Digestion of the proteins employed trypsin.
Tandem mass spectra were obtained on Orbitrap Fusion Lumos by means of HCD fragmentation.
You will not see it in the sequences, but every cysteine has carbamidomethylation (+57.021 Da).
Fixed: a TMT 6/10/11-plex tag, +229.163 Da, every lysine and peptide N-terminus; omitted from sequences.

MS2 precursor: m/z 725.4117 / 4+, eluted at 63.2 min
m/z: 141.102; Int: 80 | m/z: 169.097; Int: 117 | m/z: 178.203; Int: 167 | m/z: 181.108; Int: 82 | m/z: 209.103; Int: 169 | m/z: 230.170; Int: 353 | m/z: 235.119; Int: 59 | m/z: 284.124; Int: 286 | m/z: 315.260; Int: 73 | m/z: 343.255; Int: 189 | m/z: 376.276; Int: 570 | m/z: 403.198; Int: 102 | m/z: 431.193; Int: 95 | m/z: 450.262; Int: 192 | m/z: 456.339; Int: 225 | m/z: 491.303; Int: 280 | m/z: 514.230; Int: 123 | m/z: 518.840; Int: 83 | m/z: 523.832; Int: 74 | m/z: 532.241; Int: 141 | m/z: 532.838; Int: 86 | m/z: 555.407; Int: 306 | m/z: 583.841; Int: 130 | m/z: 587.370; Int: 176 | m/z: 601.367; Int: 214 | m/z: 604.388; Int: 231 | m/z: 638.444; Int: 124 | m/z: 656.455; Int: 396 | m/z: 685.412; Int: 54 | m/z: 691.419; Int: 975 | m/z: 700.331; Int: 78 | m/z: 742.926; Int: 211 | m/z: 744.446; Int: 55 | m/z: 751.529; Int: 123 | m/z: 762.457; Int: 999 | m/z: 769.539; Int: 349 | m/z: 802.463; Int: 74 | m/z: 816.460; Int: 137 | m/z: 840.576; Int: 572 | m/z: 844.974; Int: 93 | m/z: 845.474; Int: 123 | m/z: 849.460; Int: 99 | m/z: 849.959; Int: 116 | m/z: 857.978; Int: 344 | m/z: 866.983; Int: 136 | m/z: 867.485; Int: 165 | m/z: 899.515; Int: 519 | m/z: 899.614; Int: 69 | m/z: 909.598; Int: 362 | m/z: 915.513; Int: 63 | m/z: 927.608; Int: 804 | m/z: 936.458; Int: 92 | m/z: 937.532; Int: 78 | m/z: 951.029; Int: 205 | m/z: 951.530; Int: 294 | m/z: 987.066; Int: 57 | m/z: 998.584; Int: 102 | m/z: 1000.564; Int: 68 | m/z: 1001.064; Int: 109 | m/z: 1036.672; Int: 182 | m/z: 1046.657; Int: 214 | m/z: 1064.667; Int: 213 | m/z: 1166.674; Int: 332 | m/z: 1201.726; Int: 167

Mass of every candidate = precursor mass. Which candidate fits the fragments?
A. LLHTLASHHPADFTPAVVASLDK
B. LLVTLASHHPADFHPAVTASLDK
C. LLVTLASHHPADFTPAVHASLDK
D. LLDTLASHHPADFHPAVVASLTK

Best fit: C
Matched b and y ions stand at 7 for A, 20 for B, 29 for C and 3 for D.

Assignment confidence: 99%
Peak annotations:
- internal PA-28, 141.102
- internal PA, 169.097
- internal HA-28, 181.108
- internal HA, 209.103
- intact tag, 230.170
- internal HP, 235.119
- internal PAD, 284.124
- a1, 315.260
- b1, 343.255
- y1, 376.276
- internal PADF, 431.193
- y6(2+), 450.262
- b2, 456.339
- y2, 491.303
- b8-18(2+), 523.832
- internal PADFT, 532.241
- b8(2+), 532.838
- b3, 555.407
- y9(2+), 583.841
- b9(2+), 601.367
- y3, 604.388
- b4-18, 638.444
- b4, 656.455
- b11(2+), 685.412
- y4, 691.419
- b12(2+), 742.926
- y5-18, 744.446
- b5-18, 751.529
- y5, 762.457
- b5, 769.539
- b13(2+), 816.460
- b6, 840.576
- y14(2+), 849.460
- y14(2+) iso1, 849.959
- b14-18(2+), 857.978
- b14(2+), 866.983
- b14(2+) iso1, 867.485
- y6, 899.515
- a7, 899.614
- b7-18, 909.598
- b15(2+), 915.513
- b7, 927.608
- b16(2+), 951.029
- b16(2+) iso1, 951.530
- y7, 998.584
- b17(2+), 1000.564
- b17(2+) iso1, 1001.064
- a8, 1036.672
- b8-18, 1046.657
- b8, 1064.667
- y9, 1166.674
- b9, 1201.726